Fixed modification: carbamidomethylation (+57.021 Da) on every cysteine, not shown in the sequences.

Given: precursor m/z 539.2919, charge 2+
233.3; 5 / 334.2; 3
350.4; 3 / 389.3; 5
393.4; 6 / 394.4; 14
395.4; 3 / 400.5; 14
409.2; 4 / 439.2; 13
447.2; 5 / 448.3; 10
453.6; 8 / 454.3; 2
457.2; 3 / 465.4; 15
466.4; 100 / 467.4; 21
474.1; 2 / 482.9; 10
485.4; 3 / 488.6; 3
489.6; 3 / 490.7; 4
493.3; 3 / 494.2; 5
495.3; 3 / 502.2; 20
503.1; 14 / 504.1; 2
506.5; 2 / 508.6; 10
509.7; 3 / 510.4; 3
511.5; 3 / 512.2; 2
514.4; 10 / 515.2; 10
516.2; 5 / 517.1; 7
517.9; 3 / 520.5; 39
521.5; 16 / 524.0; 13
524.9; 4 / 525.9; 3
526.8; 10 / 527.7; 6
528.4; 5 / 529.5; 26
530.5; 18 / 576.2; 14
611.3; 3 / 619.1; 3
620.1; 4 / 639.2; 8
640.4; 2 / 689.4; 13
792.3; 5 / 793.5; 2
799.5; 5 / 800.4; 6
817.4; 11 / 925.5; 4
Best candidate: LFQIHGNDK(+6) - firm
Mods: a heavy SILAC label on K9 | Molecular formula: C42[13C]6H74N14O14 | Calculated mass: 1076.5710 Da | Precursor error: -1.6 ppm | Matched intensity: 20% | Backbone bonds with an ion: 6 of 8 | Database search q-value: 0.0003 | From protein: Advillin (Avil, O88398) | Residues: 514-522 | Order not fixed by the main ion series: G6-D8
Fragment annotation: 409.2 = y7^2 | 439.2 = y4 | 482.9 = y8^2 | 502.2 = b4 | 576.2 = y5 | 611.3 = a5 | 639.2 = b5 | 640.4 = b5 iso1 | 689.4 = y6 | 792.3 = b7-H2O | 799.5 = y7-H2O | 800.4 = y7-NH3 | 817.4 = y7 | 925.5 = b8

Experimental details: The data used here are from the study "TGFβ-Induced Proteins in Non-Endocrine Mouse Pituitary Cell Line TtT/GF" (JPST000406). This one is from Mus musculus. Protease: trypsin. The mass spectrometer used for acquisition was LTQ Orbitrap. Low-resolution MS/MS; allow 0.5 m/z on fragment masses.